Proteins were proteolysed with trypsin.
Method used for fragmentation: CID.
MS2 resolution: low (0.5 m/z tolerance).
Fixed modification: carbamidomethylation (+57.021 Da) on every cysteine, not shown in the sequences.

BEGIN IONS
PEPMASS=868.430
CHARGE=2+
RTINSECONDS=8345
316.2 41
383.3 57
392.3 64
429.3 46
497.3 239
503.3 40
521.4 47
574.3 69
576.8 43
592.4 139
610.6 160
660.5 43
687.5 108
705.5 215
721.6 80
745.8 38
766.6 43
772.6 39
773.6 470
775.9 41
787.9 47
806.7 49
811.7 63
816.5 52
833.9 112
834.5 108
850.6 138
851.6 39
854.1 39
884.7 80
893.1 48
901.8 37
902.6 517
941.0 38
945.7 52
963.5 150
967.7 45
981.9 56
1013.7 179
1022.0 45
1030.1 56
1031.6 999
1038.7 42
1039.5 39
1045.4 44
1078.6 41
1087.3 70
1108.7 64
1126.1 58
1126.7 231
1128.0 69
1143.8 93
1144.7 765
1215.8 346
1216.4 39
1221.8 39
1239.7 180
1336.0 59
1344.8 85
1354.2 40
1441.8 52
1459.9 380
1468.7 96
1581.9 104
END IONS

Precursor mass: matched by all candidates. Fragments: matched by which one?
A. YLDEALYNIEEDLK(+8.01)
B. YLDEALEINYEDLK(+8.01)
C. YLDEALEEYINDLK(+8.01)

C. How many b and y ions match? 12 for A, 14 for B and 20 for C.

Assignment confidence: 99%
Fragment annotation: y3 = 383.3; b3 = 392.3; y4 = 497.3; b4-H2O = 503.3; b4 = 521.4; b5-H2O = 574.3; b5 = 592.4; y5 = 610.6; b6-H2O = 687.5; b6 = 705.5; y6 = 773.6; b7-H2O = 816.5; b7 = 834.5; y7-H2O = 884.7; y7 = 902.6; b8-H2O = 945.7; b8 = 963.5; y8-H2O = 1013.7; y8 = 1031.6; b9-H2O = 1108.7; y9-H2O or b9 = 1126.7; y9 = 1144.7; y10 = 1215.8; b10-H2O = 1221.8; b10 = 1239.7; y11 = 1344.8; y12-H2O = 1441.8; y12 = 1459.9; b12 = 1468.7; b13 = 1581.9